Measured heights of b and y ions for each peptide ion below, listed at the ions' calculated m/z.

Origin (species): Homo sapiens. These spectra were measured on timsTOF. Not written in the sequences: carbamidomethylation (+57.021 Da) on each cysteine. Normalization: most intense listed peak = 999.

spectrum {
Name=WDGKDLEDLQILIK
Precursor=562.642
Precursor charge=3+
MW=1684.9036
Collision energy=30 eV
m/e	Abundance	ion
260.197	630	y2
373.281	585	y3
486.365	486	y4
614.424	495	y5
657.322	333	b11(2+)
664.395	783	y11(2+)
727.508	423	y6
750.419	999	y13(2+)
842.535	549	y7
1199.688	207	y10
1426.721	108	b12
}

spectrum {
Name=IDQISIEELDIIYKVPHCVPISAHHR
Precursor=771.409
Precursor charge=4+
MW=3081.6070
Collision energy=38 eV
m/e	Abundance	ion
229.118	301	b2
357.177	999	b3
470.261	56	b4
607.306	246	y5
655.830	463	y11(2+)
705.365	653	y12(2+)
769.412	564	y13(2+)
799.420	368	b7
817.443	447	y7
907.486	352	y15(2+)
916.511	206	y8
964.028	580	y16(2+)
1021.541	128	y17(2+)
1078.083	340	y18(2+)
1142.605	301	y19(2+)
1156.573	407	b10
1182.119	357	b20(2+)
1207.126	145	y20(2+)
1307.184	508	y22(2+)
}

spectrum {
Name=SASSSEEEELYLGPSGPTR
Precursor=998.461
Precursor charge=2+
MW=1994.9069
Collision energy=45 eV
m/e	Abundance	ion
430.241	451	y4
517.273	303	y5
549.215	428	b6
614.326	462	y6
671.347	999	y7
678.258	440	b7
784.431	325	y8
807.300	462	b8
936.343	297	b9
947.495	188	y9
1049.427	354	b10
1060.579	303	y10
1189.621	57	y11
1382.596	57	b13
}

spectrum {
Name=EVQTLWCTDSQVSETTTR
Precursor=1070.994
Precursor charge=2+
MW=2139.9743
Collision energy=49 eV
m/e	Abundance	ion
229.118	979	b2
357.177	333	b3
458.225	184	b4
478.262	999	y4
571.309	442	b5
607.305	476	y5
694.337	136	y6
757.388	245	b6
793.405	333	y7
1008.496	299	y9
1018.466	788	b8
1123.523	306	y10
1133.493	442	b9
1224.570	401	y11
1384.601	68	y12
}

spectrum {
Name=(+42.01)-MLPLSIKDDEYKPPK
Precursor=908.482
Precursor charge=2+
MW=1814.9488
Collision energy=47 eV
m/e	Abundance	ion
244.166	454	y2
341.218	999	y3
384.195	265	b3
469.313	540	y4
584.311	54	b5
632.377	340	y5
761.419	421	y6
876.446	340	y7
940.517	567	b8
991.473	330	y8
1119.568	421	y9
1184.587	124	b10
1319.684	362	y11
1529.821	308	y13
}

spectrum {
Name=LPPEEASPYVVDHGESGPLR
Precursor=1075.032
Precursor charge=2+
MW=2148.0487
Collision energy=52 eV
m/e	Abundance	ion
529.309	640	y5
566.282	115	b5
637.319	845	b6
715.373	743	y7
724.351	717	b7
852.432	717	y8
967.459	999	y9
1066.528	589	y10
1297.631	577	b12
1425.712	768	y13
1491.711	115	b14
}

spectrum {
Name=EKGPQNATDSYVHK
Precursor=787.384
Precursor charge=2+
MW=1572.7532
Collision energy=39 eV
m/e	Abundance	ion
258.145	500	b2
315.166	738	b3
540.278	931	b5
633.336	999	y5
654.321	500	b6
748.362	772	y6
849.410	885	y7
920.447	693	y8
941.432	601	b9
1034.490	931	y9
1259.601	715	y11
1290.596	386	b12
1427.655	636	b13
}

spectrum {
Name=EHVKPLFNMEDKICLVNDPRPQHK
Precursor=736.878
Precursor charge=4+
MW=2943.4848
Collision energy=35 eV
m/e	Abundance	ion
267.109	305	b2
284.172	543	y2
366.177	445	b3
381.722	999	y6(2+)
494.272	404	b4
509.283	285	y4
548.784	186	b9(2+)
682.349	347	y11(2+)
734.866	316	b12(2+)
738.891	269	y12(2+)
762.437	217	y6
791.408	445	b13(2+)
802.938	611	y13(2+)
860.452	626	y14(2+)
871.424	507	b14(2+)
877.464	352	y7
990.493	264	y16(2+)
991.507	228	y8
1090.575	171	y9
1092.035	331	b18(2+)
1121.049	280	y18(2+)
1140.561	336	b19(2+)
1177.591	254	y19(2+)
1203.659	104	y10
1340.630	109	b11
}

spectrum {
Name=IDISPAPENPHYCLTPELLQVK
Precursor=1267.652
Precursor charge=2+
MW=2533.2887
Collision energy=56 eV
m/e	Abundance	ion
374.240	923	y3
526.287	380	b5
826.503	676	y7
937.463	999	b9
1040.635	514	y9
1171.574	580	b11
}

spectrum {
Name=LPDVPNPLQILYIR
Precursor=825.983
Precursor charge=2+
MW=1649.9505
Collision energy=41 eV
m/e	Abundance	ion
211.144	536	b2
326.171	536	b3
425.239	601	b4
451.266	449	y3
564.350	195	y4
636.335	485	b6
677.434	181	y5
805.493	999	y6
1015.630	326	y8
1129.673	478	y9
1200.699	485	b11
1226.726	500	y10
1440.821	195	y12
}

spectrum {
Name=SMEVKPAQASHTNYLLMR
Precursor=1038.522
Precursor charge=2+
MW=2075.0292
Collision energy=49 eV
m/e	Abundance	ion
348.122	500	b3
942.471	999	b9
1047.540	488	y8
1404.705	227	y12
1629.853	885	y14
}

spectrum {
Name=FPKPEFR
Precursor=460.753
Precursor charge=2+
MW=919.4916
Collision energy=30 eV
m/e	Abundance	ion
322.187	500	y2
373.223	389	b3
548.283	999	y4
676.378	681	y5
773.430	548	y6
}

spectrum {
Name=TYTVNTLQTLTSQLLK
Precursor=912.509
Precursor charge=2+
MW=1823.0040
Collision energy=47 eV
m/e	Abundance	ion
260.197	451	y2
265.118	619	b2
366.166	806	b3
373.281	329	y3
465.234	735	b4
501.340	425	y4
579.277	361	b5
588.372	322	y5
680.325	329	b6
689.419	702	y6
802.503	361	y7
903.551	999	y8
1031.609	799	y9
1144.694	303	y10
1245.741	432	y11
1359.784	187	y12
}